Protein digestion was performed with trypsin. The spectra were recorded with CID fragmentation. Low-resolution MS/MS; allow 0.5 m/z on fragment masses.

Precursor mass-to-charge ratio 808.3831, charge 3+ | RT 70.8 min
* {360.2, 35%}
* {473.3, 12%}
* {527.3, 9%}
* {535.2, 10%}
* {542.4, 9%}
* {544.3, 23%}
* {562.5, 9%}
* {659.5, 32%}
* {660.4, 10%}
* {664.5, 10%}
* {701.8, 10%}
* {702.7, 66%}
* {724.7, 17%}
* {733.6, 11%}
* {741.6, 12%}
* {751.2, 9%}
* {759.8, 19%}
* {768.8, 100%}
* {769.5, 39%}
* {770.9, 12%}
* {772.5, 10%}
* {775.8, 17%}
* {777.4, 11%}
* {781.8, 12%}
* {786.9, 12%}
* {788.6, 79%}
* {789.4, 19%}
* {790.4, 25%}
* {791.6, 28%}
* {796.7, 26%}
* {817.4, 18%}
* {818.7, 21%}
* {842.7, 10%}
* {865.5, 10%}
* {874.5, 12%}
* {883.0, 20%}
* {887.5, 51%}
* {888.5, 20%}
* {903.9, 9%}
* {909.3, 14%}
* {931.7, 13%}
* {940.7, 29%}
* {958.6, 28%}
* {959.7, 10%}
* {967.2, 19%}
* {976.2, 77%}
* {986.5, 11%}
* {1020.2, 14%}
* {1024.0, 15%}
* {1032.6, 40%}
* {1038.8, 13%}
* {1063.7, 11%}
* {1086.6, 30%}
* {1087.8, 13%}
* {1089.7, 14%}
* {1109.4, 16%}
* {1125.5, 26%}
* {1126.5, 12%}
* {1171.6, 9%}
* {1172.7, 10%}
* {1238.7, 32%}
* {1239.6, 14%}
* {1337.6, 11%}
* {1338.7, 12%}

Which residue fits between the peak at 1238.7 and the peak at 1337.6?
The step is 98.9; valine (V) has residue mass 99.1 and matches it.

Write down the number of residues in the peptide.
Residues: 23.

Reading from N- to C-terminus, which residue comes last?
That is arginine (R).

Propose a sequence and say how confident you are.
ATYNTGSVDEAEVQAVEDAINAR
Confidence in the match: very strong, 99%

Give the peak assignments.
{"y3": 360.2, "y4": 473.3, "y5-NH3": 527.3, "y5": 544.3, "y6": 659.5, "y6 isotope": 660.4, "b14 2+": 733.6, "b15 2+": 768.8, "b8-NH3": 777.4, "y7": 788.6, "y7 isotope": 789.4, "b16 2+": 818.7, "b17 2+": 883.0, "y8": 887.5, "y8 isotope": 888.5, "y9": 958.6, "y9 isotope": 959.7, "b19-H2O 2+": 967.2, "b19 2+": 976.2, "b20 2+": 1032.6, "y10": 1086.6, "b21 2+": 1089.7, "b11": 1109.4, "b12": 1238.7, "b12 isotope": 1239.6, "b13": 1337.6}